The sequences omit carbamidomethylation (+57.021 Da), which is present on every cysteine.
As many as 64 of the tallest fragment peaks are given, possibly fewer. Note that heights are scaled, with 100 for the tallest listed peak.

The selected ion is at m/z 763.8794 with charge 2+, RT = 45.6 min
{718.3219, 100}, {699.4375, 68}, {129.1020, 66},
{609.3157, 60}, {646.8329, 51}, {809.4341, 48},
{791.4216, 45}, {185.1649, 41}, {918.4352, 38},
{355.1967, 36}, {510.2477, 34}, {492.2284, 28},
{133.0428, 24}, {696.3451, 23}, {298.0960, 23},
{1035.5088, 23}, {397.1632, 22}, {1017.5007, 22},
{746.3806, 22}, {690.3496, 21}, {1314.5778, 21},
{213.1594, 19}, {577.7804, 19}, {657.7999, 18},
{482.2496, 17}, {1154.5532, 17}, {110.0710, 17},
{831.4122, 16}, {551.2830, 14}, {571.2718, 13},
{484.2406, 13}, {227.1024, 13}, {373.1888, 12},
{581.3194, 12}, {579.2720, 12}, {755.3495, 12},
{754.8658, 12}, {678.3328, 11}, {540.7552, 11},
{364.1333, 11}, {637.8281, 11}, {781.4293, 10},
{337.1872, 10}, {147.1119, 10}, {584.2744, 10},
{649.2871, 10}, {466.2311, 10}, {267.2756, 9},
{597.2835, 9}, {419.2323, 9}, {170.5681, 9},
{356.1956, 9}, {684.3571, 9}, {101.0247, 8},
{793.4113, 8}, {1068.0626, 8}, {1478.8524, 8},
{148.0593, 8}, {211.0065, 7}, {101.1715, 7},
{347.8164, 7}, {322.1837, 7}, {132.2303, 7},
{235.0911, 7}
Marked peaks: 148.0593 = y(1) +E, 235.0911 = y(2) +S, 364.1333 = y(3) +E, 492.2284 = y(4) +K, 718.3219 = y(6) +PE, 831.4122 = y(7) +L, 918.4352 = y(8) +S, 1017.5007 = y(9) +V, 1154.5532 = y(10) +H, 577.7804 = y(10)++, 1314.5778 = y(11) +C, 657.7999 = y(11)++, 213.1594 = b(2) +VI, 373.1888 = b(3) +C, 510.2477 = b(4) +H, 609.3157 = b(5) +V, 696.3451 = b(6) +S, 809.4341 = b(7) +L, 646.8329 = b(11)++, 690.3496 = b(12)++ +S, 649.2871 = y(11)-NH3++, 678.3328 = b(6)-H2O, 791.4216 = b(7)-H2O, 637.8281 = b(11)-H2O++, 185.1649 = a(2), 482.2496 = a(4), 581.3194 = a(5), 781.4293 = a(7), 754.8658 = precursor-H2O++, 227.1024 = internal-PE, 298.0960 = internal-CH, 337.1872 = internal-PEK-H2O, 355.1967 = internal-PEK, 397.1632 = internal-CHV, 484.2406 = internal-PEKE, 571.2718 = internal-PEKES, 110.0710 = immonium H, 133.0428 = immonium C(cam)
Best match: VICHVSLPEKESE
Certainty: confident, 99%
Not ruled out: none
Mods: only the fixed ones
Chemical formula: C65H107N17O23S
Calculated mass: 1525.7446 Da
Share of listed intensity explained: 71%
Bond coverage: 10 of 12
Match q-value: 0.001
Species: Marchantia polymorpha
Measured neutral mass: 1525.744 Da
Order not fixed by the main ion series: V1-I2, P8-E9

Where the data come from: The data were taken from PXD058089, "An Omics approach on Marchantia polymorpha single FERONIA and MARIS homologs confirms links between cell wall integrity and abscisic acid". The sample comes from Marchantia polymorpha. Sample details: run type: fraction series; material: thallus with rhizoids; pooled conditions: Tak-1, Tak-2, Mpfer-1, Mpmri-1; extract: strong cation exchange fractionation; fraction: SCX fraction 8. Proteins were subjected to digestion with trypsin. Instrument and fragmentation method: Q Exactive Plus, HCD.